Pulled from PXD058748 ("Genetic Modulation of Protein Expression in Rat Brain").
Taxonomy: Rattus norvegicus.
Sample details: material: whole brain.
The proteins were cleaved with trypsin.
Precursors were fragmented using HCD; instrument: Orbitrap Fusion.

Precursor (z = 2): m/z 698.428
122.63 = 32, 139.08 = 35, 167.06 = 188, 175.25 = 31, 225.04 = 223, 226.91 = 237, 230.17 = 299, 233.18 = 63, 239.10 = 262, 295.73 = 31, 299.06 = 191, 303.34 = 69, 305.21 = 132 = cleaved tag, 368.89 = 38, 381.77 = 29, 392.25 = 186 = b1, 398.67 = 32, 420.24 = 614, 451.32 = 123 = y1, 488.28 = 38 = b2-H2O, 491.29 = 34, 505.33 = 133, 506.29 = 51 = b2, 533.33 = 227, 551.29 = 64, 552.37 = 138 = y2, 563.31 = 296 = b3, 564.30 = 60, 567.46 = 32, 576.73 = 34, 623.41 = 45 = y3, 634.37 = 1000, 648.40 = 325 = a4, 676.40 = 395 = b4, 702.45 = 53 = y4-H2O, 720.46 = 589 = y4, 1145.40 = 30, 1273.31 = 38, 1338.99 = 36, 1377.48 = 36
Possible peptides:
1) (tmtpro)-SNGLPATK(tmtpro) (0.99)
Calculated monoisotopic mass: 1394.8379 Da
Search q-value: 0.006
From protein: Protein piccolo (Pclo, Q9JKS6)
Protein's organism: Rattus norvegicus
Observed mass: 1394.841 Da
Stretches of unproven order: none